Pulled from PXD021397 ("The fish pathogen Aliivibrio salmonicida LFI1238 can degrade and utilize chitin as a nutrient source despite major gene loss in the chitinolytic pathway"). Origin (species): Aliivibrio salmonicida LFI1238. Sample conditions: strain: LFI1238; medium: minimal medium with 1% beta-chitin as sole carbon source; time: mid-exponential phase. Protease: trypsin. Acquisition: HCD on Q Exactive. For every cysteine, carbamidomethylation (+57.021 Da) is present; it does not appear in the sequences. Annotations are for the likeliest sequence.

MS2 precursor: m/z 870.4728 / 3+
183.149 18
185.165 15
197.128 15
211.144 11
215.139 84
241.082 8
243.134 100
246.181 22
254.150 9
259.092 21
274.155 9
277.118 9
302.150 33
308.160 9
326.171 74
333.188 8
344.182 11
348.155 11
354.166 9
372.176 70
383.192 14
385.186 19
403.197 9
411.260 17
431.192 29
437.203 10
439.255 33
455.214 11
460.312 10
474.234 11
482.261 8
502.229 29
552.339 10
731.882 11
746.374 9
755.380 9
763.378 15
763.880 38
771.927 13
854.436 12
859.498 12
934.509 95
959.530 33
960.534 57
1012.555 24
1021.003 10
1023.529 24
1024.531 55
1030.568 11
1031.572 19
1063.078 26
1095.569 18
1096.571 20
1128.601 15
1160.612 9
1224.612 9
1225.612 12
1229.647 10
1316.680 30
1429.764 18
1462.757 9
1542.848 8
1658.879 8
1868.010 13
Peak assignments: 246.181 -> y2+, 460.312 -> y4+, 859.498 -> y7+, 1128.601 -> y10+, 1229.647 -> y11+, 1316.680 -> y12+, 1429.764 -> y13+, 1542.848 -> y14+, 771.927 -> y14++, 1868.010 -> y17+, 934.509 -> y17++, 1012.555 -> y19++, 1063.078 -> y20++, 243.134 -> b2+, 372.176 -> b3+, 354.166 -> b3-H2O+, 215.139 -> a2+, 344.182 -> a3+, 183.149 -> internal-PI-CO, 197.128 -> internal-VP, 211.144 -> internal-PI, 241.082 -> internal-EE-H2O, 254.150 -> internal-GVP, 259.092 -> internal-EE, 326.171 -> internal-PID, 439.255 -> internal-PIDI, 552.339 -> internal-PIDII
Proposed sequence: IEELTGVPIDIISTGPDRNETIVK
Estimated confidence: 99%
Molecular formula: C114H193N29O40
Monoisotopic mass: 2608.3960 Da
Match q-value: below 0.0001
Source protein: Adenylosuccinate synthetase (purA, B6EMQ2)
Position in protein: 409-432
Taxon: Aliivibrio salmonicida
Residues the ladder does not order: I1-E2, G6-V7, P8-D10, G15-D17, R18-E20, T21-I22, V23-K24